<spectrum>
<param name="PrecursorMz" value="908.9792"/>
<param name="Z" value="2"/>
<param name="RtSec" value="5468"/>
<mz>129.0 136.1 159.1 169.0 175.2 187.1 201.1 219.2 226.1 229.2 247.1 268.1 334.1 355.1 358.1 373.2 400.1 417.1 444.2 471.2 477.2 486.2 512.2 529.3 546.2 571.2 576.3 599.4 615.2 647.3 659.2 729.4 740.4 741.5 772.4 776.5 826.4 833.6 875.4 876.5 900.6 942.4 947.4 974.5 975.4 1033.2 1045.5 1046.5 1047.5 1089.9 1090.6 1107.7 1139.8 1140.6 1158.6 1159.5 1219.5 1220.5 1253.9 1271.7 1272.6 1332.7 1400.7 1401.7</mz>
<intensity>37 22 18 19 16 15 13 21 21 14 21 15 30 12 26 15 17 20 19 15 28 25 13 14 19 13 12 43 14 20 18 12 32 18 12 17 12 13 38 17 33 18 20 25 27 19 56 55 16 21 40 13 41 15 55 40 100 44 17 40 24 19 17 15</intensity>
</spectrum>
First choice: MNK[Carbamyl]EILAVVEAVSNEK
Reliability: highly likely
Modified residues: carbamylation on K3
Molecular formula: C77H133N21O27S
Calculated monoisotopic mass: 1815.9400 Da
Precursor error: +2.1 ppm
Precursor neutral mass: 1815.944 Da
Residues the ladder does not order: M1-K3, S13-K16
Fragment matches: y1-H2O (129.0) | y3-NH3 (373.2) | b3-NH3 (400.1) | b3 (417.1) | y4 (477.2) | b4-NH3 (529.3) | b4 (546.2) | y5 (576.3) | y6 (647.3) | b5 (659.2) | b6 (772.4) | y7 (776.5) | b7-NH3 (826.4) | y8 (875.4) | y8 iso1 (876.5) | b8 (942.4) | y9 (974.5) | y10 (1045.5) | y11 (1158.6) | y11 iso1 (1159.5) | y12 (1271.7) | y12 iso1 (1272.6) | y13 (1400.7) | y13 iso1 (1401.7)

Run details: Proteolysis: trypsin. Spectra from Orbitrap Fusion, fragmentation method HCD. Fragment m/z values are accurate only to about 0.5.